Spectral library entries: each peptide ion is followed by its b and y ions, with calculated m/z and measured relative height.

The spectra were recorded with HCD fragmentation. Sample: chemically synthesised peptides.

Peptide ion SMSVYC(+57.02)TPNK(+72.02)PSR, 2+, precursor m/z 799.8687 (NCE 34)
175.119 52 y1
219.080 36 b2
306.112 23 b3
359.204 63 y3
770.416 100 y6
871.463 90 y7

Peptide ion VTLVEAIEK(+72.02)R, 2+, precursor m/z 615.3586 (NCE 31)
175.119 33 y1
201.123 38 b2
314.207 29 b3
375.235 22 y2
413.276 5 b4
458.759 3 y7^2
504.278 15 y3
515.301 2 y8^2
542.318 2 b5
613.356 4 b6
617.362 23 y4
688.399 59 y5
817.441 100 y6
916.510 60 y7
1029.594 35 y8
1130.642 8 y9

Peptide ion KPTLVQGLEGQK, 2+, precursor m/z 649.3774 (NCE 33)
147.113 96 y1
226.155 100 b2
332.193 24 y3
461.235 24 y4
539.355 15 b5
574.320 11 y5
585.330 29 y11^2
631.341 43 y6
759.400 14 y7
837.519 14 b8
858.468 37 y8
966.562 12 b9
971.552 20 y9
1072.600 43 y10
1151.642 19 b11
1169.652 72 y11

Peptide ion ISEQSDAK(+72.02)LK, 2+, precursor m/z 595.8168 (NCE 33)
147.113 100 y1
201.123 97 b2
260.197 15 y2
330.166 12 b3
431.237 3 y7^2
458.225 7 b4
460.313 11 y3
466.222 22 b8^2
531.350 15 y4
646.377 8 y5
733.409 35 y6
861.468 8 y7
931.437 9 b8
990.510 6 y8
1077.542 26 y9

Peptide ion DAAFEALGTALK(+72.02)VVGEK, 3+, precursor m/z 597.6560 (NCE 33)
147.113 21 y1
187.071 100 b2
258.108 52 b3
276.155 8 y2
333.177 52 y3
366.219 3 y6^2
405.177 7 b4
422.761 10 y7^2
432.245 48 y4
531.314 48 y5
534.219 7 b5
605.257 18 b6
718.341 3 b7
731.430 64 y6
775.362 2 b8
838.467 3 y16^2
844.514 48 y7
876.410 3 b9
915.551 32 y8
1016.599 12 y9
1073.620 36 y10
1186.704 9 y11
1257.741 5 y12

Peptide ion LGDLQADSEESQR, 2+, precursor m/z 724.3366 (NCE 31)
171.113 10 b2
175.119 12 y1
286.140 100 b3
303.178 6 y2
368.167 1 y6^2
390.210 15 y3
399.224 13 b4
425.680 1 y7^2
519.252 13 y4
525.228 3 y9^2
527.282 8 b5
581.770 2 y10^2
598.320 4 b6
648.295 9 y5
667.795 1 y12^2
713.346 2 b7
735.327 36 y6
800.378 1 b8
850.354 49 y7
921.391 94 y8
929.421 1 b9
1049.449 49 y9
1058.464 1 b10
1145.496 1 b11
1162.533 8 y10
1277.560 3 y11
1334.582 7 y12

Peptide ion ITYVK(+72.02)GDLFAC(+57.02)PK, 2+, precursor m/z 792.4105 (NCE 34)
147.113 23 y1
215.139 54 b2
244.166 100 y2
378.202 26 b3
477.271 11 b4
850.413 4 y7
907.434 30 y8

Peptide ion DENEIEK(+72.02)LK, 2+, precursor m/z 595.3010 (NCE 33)
147.113 30 y1
245.077 67 b2
260.197 28 y2
359.120 21 b3
460.313 47 y3
488.162 23 b4
589.356 100 y4
702.440 93 y5
831.482 41 y6
945.525 67 y7

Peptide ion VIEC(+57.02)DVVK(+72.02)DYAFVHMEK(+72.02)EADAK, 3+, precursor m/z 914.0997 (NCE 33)
147.113 26 y1
213.160 100 b2
218.150 72 y2
333.177 20 y3
342.202 30 b3
404.214 27 y4
497.232 8 y8^2
533.257 22 y5
565.761 10 y9^2
688.829 5 y11^2
724.348 6 y12^2
733.373 26 y6
805.880 13 y13^2
862.415 25 y7
863.393 26 y14^2
963.451 75 y15^2
993.456 40 y8
1012.985 45 y16^2
1062.520 14 y17^2
1120.033 7 y18^2
1130.515 96 y9
1229.583 43 y10
1376.651 35 y11
1447.689 29 y12
1610.752 14 y13
1725.779 31 y14
1925.895 14 y15

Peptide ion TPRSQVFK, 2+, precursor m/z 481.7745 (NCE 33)
147.113 22 y1
294.181 42 y2
521.308 38 y4
608.340 100 y5

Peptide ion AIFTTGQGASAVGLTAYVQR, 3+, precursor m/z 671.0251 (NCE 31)
175.119 38 y1
185.128 47 b2
283.158 3 y4^2
303.178 13 y2
318.677 1 y5^2
332.197 15 b3
369.201 3 y6^2
402.246 26 y3
425.743 1 y7^2
433.245 6 b4
503.788 2 y9^2
534.292 2 b5
565.309 71 y4
591.314 5 b6
636.346 54 y5
737.394 98 y6
739.392 7 y15^2
776.394 4 b8
789.915 2 y16^2
847.431 5 b9
850.478 18 y7
907.500 100 y8
913.973 1 y18^2
934.463 10 b10
1005.500 4 b11
1006.568 17 y9
1077.605 7 y10
1104.568 2 b12
1161.590 2 b13
1164.637 6 y11
1235.674 2 y12
1274.674 2 b14
1292.696 6 y13
1477.776 1 y15